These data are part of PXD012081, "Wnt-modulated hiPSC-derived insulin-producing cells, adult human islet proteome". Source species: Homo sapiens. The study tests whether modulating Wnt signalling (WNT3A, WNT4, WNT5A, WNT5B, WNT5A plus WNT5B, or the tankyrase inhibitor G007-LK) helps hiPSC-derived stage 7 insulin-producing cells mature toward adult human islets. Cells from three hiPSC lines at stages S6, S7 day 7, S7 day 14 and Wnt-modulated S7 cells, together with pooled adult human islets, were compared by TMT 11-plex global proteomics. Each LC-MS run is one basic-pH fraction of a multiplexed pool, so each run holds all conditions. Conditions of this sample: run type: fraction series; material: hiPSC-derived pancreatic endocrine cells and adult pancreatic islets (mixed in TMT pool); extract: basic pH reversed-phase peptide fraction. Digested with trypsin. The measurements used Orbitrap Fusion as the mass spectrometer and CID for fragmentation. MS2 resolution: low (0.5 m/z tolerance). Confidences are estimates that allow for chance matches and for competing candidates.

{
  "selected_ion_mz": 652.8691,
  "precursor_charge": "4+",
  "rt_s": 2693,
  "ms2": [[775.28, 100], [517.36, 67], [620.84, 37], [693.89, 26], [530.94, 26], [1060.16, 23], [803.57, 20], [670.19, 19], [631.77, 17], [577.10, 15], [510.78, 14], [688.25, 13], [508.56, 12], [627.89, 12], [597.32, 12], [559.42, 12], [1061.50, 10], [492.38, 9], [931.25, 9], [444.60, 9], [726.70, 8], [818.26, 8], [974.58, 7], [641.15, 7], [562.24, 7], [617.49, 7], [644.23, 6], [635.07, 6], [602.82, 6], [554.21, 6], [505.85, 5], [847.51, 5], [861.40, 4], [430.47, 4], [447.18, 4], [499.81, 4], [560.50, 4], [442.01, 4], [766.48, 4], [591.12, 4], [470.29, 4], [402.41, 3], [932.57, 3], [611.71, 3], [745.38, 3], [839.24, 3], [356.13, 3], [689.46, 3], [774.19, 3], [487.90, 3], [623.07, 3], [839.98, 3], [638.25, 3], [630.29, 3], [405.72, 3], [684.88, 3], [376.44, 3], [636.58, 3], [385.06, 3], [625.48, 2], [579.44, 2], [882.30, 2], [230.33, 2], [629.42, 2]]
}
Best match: [TMT6plex]-SLEEDQEPIVSHQK[TMT6plex]PGK[TMT6plex]
Probability: 99%
Chemical formula: C106[13C]12H193N26[15N]3O36 | Calculated mass: 2607.4477 Da | Precursor error: -0.1 ppm | Bonds covered: 10 of 16 | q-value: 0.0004 | Species: Homo sapiens | Measured neutral mass: 2607.447 Da | Order taken from the database: S1-E3, D5-Q6, I9-V10, P15-K17
Matched peaks:
775.28  y10++
517.36  y10+++
620.84  y7++
693.89  b14+++
1060.16  b7
670.19  b4-H2O or y8++
577.10  y6++
688.25  b4
508.56  y5++
559.42  b3
931.25  b6
444.60  y4++
726.70  y9++
861.40  b13++
560.50  b3 iso1